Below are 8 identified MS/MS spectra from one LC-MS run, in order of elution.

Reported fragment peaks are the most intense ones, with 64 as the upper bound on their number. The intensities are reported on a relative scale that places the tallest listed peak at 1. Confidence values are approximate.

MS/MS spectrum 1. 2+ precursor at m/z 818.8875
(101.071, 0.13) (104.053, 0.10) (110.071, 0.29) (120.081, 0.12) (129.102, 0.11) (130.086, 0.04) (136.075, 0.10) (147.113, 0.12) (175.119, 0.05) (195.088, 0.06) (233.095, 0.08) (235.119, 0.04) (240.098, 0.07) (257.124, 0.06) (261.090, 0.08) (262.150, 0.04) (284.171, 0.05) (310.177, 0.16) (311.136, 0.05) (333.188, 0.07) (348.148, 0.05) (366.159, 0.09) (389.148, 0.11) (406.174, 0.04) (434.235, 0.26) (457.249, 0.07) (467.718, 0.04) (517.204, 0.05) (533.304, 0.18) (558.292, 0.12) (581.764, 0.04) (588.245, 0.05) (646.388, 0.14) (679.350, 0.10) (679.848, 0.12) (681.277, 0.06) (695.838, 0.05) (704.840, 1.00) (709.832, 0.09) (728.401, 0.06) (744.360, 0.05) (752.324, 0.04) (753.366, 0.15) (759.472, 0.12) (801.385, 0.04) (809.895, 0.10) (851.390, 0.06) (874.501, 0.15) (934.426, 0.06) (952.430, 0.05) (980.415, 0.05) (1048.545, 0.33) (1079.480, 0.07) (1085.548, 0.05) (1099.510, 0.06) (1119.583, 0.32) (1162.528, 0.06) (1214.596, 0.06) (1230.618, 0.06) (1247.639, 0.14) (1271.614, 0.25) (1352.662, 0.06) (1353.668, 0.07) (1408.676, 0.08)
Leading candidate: MPHGEELDAVTFYK
Posterior probability: 99%
Other contenders: none found
Mods: none
Error: +0.1 ppm
Bonds covered: 11 of 13
Precursor neutral mass: 1635.760 Da
Order taken from the database: E6-D8
Assigned peaks: 704.840 is y12^2+; 110.071 is immonium H; 1271.614 is y11; 310.177 is y2; 753.366 is y13^2+; 120.081 is immonium F; 558.292 is y4; 147.113 is y1; 129.102 is y1-18; 104.053 is immonium M; 136.075 is immonium Y; 366.159 is b3; 1408.676 is y12; 457.249 is y3; 1079.480 is b10; 195.088 is internal HG; 728.401 is y6; 1214.596 is y10; 1162.528 is b11-18; 695.838 is y12-18^2+; 980.415 is b9; 1085.548 is y9; 744.360 is y13-18^2+; 311.136 is internal FY; 348.148 is b3-18; 235.119 is internal PH; 130.086 is y1-17; 581.764 is b11-18^2+

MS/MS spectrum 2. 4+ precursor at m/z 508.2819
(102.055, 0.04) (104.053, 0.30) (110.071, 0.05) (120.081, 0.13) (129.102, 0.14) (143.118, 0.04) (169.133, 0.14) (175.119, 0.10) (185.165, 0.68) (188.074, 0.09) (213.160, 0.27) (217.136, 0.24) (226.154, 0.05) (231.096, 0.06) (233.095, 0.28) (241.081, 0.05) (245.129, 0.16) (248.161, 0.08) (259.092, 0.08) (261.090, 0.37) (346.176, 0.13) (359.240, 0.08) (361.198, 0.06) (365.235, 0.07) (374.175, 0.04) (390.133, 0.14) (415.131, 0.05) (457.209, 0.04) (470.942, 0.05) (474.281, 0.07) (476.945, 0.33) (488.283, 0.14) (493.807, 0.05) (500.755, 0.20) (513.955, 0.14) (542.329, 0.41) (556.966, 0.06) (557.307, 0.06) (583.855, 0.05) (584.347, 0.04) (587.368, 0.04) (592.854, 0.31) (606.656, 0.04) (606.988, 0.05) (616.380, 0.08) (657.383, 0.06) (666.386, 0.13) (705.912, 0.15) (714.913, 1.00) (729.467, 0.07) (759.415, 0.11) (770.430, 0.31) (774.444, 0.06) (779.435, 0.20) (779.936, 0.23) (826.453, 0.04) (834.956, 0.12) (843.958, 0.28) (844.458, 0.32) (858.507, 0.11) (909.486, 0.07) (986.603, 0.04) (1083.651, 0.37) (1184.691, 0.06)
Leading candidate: VLMEEPFTPKELKEAIR
Posterior probability: 99%
Other contenders: none found
Mods: none
Error: +3.3 ppm
Bonds covered: 14 of 16
Precursor neutral mass: 2029.098 Da
Order taken from the database: V1-L2, A15-I16
Assigned peaks: 714.913 is y12^2+; 185.165 is a2; 542.329 is y9^2+; 261.090 is internal ME; 1083.651 is y9; 476.945 is y12^3+; 844.458 is y14^2+ M+1; 770.430 is y13-18^2+; 592.854 is y10^2+; 104.053 is immonium M; 233.095 is internal ME-28; 843.958 is y14^2+; 213.160 is b2; 217.136 is internal LM-28; 779.936 is y13^2+ M+1; 779.435 is y13^2+; 245.129 is internal LM; 705.912 is y12-18^2+; 488.283 is y4; 390.133 is internal MEE; 346.176 is internal PFT; 666.386 is y11^2+; 120.081 is immonium F; 834.956 is y14-18^2+; 858.507 is y7; 175.119 is y1; 616.380 is y5; 259.092 is internal EE; 359.240 is y3; 729.467 is y6; 365.235 is y6^2+; 909.486 is y15^2+; 231.096 is internal EE-28; 657.383 is y11-18^2+; 1184.691 is y10; 606.988 is y15^3+ M+1; 493.807 is y8^2+; 241.081 is internal EE-18; 226.154 is internal PK; 583.855 is y10-18^2+; 584.347 is y10-17^2+; 606.656 is y15^3+; 102.055 is immonium E; 374.175 is internal LME; 986.603 is y8

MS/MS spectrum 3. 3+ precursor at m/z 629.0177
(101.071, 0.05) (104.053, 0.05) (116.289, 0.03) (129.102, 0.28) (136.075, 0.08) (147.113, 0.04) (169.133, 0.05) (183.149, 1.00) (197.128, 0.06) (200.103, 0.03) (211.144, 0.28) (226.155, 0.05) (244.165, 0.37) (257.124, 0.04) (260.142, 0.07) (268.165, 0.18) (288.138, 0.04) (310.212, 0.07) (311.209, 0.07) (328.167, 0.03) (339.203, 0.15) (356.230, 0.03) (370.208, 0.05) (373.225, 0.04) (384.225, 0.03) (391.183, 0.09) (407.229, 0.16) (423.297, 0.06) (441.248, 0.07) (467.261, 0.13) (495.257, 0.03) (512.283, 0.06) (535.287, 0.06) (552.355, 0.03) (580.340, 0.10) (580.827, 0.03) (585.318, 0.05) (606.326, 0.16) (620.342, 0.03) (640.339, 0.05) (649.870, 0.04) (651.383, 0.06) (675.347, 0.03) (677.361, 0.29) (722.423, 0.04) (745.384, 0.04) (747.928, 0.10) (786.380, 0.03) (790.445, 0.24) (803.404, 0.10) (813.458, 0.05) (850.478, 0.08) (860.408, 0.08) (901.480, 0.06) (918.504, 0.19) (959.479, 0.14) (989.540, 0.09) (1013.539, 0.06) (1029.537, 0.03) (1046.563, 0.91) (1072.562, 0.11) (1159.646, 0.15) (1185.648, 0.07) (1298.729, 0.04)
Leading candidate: MKMPVLLIVDDEKPTR
Posterior probability: 90%
Other contenders: none found
Mods: none
Error: +5.3 ppm
Bonds covered: 8 of 15
Precursor neutral mass: 1884.031 Da
Order taken from the database: M1-K2, P4-V5, D11-R16
Assigned peaks: 959.479 is y8; 1072.562 is y9; 747.928 is y13^2+; 391.183 is b3; 860.408 is y7; 1185.648 is y10; 260.142 is b2; 104.053 is immonium M; 1298.729 is y11; 745.384 is y6; 649.870 is y11^2+

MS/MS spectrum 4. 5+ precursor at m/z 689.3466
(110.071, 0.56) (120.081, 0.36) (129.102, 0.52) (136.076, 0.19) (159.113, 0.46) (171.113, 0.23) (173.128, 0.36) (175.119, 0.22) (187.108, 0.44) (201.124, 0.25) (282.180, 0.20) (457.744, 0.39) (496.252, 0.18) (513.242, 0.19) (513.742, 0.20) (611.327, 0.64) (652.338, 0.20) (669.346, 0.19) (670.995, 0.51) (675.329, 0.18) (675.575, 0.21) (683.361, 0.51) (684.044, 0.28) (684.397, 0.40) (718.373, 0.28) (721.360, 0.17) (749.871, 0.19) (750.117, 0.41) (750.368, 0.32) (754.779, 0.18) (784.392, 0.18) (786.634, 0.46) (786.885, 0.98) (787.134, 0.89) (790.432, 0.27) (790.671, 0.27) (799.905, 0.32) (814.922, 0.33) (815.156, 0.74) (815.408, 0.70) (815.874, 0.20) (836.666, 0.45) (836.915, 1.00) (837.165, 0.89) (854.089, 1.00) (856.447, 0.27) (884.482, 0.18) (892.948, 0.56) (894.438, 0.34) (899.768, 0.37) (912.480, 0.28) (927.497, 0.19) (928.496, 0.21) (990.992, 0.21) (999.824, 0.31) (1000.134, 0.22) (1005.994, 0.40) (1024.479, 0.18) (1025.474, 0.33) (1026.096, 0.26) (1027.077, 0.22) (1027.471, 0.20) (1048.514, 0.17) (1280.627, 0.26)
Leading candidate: VSLFDALHPLSDHPEWYVDGLHPTEQGARR
Posterior probability: 90%
Other contenders: none found
Mods: none
Error: +3.2 ppm
Bonds covered: 11 of 29
Precursor neutral mass: 3441.697 Da
Order taken from the database: V1-S2, F4-L7, P9-H13, P14-E15, V18-D19, G20-H22, P23-R29
Assigned peaks: 854.089 is y22^3+; 611.327 is y11^2+; 892.948 is y15^2+; 110.071 is immonium H; 670.995 is y17^3+; 159.113 is a2; 187.108 is b2; 1005.994 is y17^2+; 457.744 is y8^2+; 899.768 is y23^3+; 120.081 is immonium F; 799.905 is y14^2+; 718.373 is y13^2+; 1280.627 is y22^2+; 175.119 is y1; 282.180 is b3-18; 136.076 is immonium Y; 1048.514 is y27^3+

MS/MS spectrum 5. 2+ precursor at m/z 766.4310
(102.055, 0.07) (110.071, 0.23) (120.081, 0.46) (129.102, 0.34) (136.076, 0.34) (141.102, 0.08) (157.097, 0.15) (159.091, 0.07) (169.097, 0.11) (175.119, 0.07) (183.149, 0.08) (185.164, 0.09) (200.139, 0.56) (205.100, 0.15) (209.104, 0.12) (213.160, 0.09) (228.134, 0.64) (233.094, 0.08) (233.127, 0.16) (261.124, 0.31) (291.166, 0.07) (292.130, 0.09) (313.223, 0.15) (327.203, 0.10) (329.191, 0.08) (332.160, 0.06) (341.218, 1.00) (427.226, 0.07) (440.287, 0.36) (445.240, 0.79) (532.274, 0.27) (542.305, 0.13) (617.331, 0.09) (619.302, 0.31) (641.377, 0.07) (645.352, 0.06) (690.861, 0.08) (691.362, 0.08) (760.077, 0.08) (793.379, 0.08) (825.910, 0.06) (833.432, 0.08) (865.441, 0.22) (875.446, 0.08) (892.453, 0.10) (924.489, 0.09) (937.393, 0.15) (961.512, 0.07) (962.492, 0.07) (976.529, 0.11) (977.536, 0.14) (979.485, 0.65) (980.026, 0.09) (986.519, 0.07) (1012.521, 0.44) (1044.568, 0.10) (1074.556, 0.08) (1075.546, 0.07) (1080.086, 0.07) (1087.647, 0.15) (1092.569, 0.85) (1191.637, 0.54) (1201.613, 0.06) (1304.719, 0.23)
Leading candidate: NLLVINVFSSPGSGK
Posterior probability: 99%
Other contenders: none found
Mods: none
Error: +4.5 ppm
Bonds covered: 9 of 14
Precursor neutral mass: 1530.847 Da
Order taken from the database: N1-L2, V7-F8, P11-G12, S13-K15
Assigned peaks: 341.218 is b3; 1092.569 is y11; 445.240 is y5; 979.485 is y10; 228.134 is b2; 200.139 is a2; 1191.637 is y12; 120.081 is immonium F; 440.287 is b4; 129.102 is y1-18; 619.302 is y7; 532.274 is y6; 1304.719 is y13; 865.441 is y9; 313.223 is a3; 327.203 is internal VIN; 185.164 is internal LV-28; 213.160 is internal LV; 1074.556 is y11-18; 291.166 is y3; 427.226 is y5-18; 1075.546 is y11-17
Further peaks fit a co-eluting peptide: MDLVQREISKETVTPYFIEYFGQAPTHVAAAPGR/5 at m/z 765.19, with 175.119 is y1; 329.191 is y3; 542.305 is y6; 641.377 is y7; 976.529 is y10

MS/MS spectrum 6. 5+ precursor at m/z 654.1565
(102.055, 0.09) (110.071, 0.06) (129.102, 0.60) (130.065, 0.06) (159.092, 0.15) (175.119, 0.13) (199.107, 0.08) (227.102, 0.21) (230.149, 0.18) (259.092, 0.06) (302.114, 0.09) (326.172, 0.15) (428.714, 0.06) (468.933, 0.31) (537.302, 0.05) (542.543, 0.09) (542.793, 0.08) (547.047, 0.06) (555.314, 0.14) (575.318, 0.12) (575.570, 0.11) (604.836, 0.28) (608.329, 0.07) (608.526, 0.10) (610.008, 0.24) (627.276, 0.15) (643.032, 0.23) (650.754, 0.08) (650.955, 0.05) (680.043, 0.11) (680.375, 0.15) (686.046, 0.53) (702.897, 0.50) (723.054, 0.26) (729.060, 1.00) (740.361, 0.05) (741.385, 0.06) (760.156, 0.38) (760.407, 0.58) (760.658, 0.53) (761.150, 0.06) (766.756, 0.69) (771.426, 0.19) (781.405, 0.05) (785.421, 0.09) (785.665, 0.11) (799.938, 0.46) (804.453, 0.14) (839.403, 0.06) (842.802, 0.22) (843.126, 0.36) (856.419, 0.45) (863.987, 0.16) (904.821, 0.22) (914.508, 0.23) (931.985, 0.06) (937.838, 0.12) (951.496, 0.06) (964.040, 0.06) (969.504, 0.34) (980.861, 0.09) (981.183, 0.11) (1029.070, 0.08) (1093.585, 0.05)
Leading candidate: KTPEVWDILEEVTKGHPVMLNRAPTLHR
Posterior probability: 99%
Other contenders: none found
Mods: none
Error: +2.1 ppm
Bonds covered: 17 of 27
Precursor neutral mass: 3265.746 Da
Order taken from the database: K1-T2, P17-V18, M19-H27
Assigned peaks: 729.060 is y19^3+; 766.756 is y20^3+; 686.046 is y18^3+; 702.897 is y12^2+; 799.938 is y14^2+; 856.419 is b7; 969.504 is b8; 468.933 is y12^3+; 604.836 is y10^2+; 610.008 is y16^3+; 914.508 is y16^2+; 643.032 is y17^3+; 904.821 is y23^3+; 227.102 is internal PE; 771.426 is y13^2+; 230.149 is b2; 863.987 is y15^2+; 627.276 is internal PEVWD; 326.172 is internal PEV; 159.092 is immonium W; 555.314 is b5; 804.453 is y21^3+; 175.119 is y1; 937.838 is y24^3+; 608.526 is y26^5+ M+1; 102.055 is immonium E; 302.114 is internal WD; 980.861 is y25^3+; 650.754 is parent-17^5+; 199.107 is internal TP; 608.329 is y26^5+; 931.985 is b16^2+; 964.040 is y17^2+; 428.714 is b7^2+; 110.071 is immonium H; 741.385 is b6; 951.496 is b8-18; 259.092 is internal EE; 740.361 is internal PEVWDI; 650.955 is parent-17^5+ M+1; 537.302 is b5-18

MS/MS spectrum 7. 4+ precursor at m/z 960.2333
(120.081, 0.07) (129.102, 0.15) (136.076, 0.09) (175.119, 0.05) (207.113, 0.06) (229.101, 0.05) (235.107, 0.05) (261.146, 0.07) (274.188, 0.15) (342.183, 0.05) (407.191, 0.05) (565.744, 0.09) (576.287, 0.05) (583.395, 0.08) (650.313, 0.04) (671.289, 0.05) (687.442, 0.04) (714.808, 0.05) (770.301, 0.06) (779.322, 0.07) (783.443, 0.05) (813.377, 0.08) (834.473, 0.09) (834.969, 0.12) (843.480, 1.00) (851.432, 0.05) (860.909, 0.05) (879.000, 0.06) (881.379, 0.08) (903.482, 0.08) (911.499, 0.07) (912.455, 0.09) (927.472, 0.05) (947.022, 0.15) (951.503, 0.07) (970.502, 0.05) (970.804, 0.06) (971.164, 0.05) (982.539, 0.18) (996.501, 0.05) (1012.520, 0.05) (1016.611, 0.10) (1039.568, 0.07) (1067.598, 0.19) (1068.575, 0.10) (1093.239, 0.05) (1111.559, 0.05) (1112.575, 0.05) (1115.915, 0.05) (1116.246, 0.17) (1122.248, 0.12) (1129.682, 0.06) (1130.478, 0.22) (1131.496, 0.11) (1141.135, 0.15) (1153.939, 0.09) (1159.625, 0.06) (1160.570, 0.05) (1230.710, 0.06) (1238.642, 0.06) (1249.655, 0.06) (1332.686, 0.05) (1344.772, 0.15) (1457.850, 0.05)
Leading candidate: RGHGGNAYVCDPNSEFGLAAQQALEEAFGHKPVLVR
Posterior probability: 90%
Other contenders: none found
Mods: none
Error: +6.1 ppm
Bonds covered: 16 of 35
Precursor neutral mass: 3836.904 Da
Order taken from the database: R1-A7, C10-D11, P12-N13, A23-K31, P32-L34
Assigned peaks: 1130.478 is b11; 1067.598 is y20^2+; 982.539 is y18^2+; 1141.135 is y21^2+; 947.022 is y17^2+; 274.188 is y2; 565.744 is b11^2+; 912.455 is b9; 136.076 is immonium Y; 583.395 is y5; 813.377 is b8; 881.379 is b17^2+; 903.482 is y25^3+; 779.322 is b15^2+; 911.499 is y16^2+; 120.081 is immonium F; 671.289 is b13^2+; 714.808 is b14^2+; 175.119 is y1; 407.191 is b8^2+; 783.443 is y14^2+; 650.313 is b7
Further peaks fit a co-eluting peptide: YAPMLNTLSLEGLLKEK/2 at m/z 960.53, with 235.107 is b2; 576.287 is b5; 687.442 is y6; 1129.682 is y10; 1344.772 is y12; 1457.850 is y13

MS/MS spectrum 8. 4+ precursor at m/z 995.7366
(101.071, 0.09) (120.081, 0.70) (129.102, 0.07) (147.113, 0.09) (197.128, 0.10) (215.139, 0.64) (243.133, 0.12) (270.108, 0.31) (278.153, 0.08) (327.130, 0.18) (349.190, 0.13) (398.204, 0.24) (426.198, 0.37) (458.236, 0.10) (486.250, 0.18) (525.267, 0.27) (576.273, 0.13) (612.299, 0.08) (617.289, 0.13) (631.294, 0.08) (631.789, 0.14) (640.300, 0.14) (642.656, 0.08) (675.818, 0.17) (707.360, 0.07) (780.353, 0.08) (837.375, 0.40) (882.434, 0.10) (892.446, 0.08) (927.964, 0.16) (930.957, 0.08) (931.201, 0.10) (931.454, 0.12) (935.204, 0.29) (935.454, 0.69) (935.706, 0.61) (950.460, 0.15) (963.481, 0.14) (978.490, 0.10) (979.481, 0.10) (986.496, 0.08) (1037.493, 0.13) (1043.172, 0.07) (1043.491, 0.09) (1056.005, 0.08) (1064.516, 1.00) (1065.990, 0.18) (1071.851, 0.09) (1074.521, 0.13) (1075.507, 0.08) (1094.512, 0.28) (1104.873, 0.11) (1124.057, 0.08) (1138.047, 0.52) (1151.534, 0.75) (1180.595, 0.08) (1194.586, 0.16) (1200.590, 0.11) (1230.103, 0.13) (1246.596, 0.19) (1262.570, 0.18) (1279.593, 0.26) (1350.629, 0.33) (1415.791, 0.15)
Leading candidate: EIPGDGVVSGFGLVDGRPVACAASDFLAQGGSLGYMHAMK
Posterior probability: 90%
Other contenders: none found
Mods: none
Error: +2.7 ppm
Bonds covered: 16 of 39
Precursor neutral mass: 3978.917 Da
Order taken from the database: E1-I2, P3-V7, S9-L27
Assigned peaks: 1151.534 is y11; 120.081 is immonium F; 935.454 is y38^4+ M+1; 215.139 is a2; 935.706 is y38^4+ M+2; 837.375 is y7; 426.198 is internal PGDGV; 1350.629 is y13; 270.108 is internal PGD; 935.204 is y38^4+; 1094.512 is y10; 525.267 is internal PGDGVV; 1279.593 is y12; 1246.596 is y38^3+; 327.130 is internal PGDG; 486.250 is y4; 1262.570 is y12-17; 675.818 is y13^2+; 950.460 is y8; 631.789 is y12-17^2+; 640.300 is y12^2+; 576.273 is y11^2+; 1037.493 is y9; 617.289 is y5; 349.190 is y3; 243.133 is b2; 1104.873 is y33^3+; 197.128 is internal PV; 101.071 is immonium Q; 1071.851 is y32^3+; 147.113 is y1; 631.294 is y12-18^2+; 780.353 is y6; 278.153 is y2; 129.102 is y1-18

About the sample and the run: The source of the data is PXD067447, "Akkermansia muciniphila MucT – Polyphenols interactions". The analysed material came from Akkermansia muciniphila ATCC BAA-835. Sample conditions: strain: MucT (ATCC BAA-835); material: cells; medium: basal medium; treatment: vehicle control; time: 21 h. Digestion: trypsin. Fragmentation was carried out by HCD, with Orbitrap Exploris 480 as the instrument.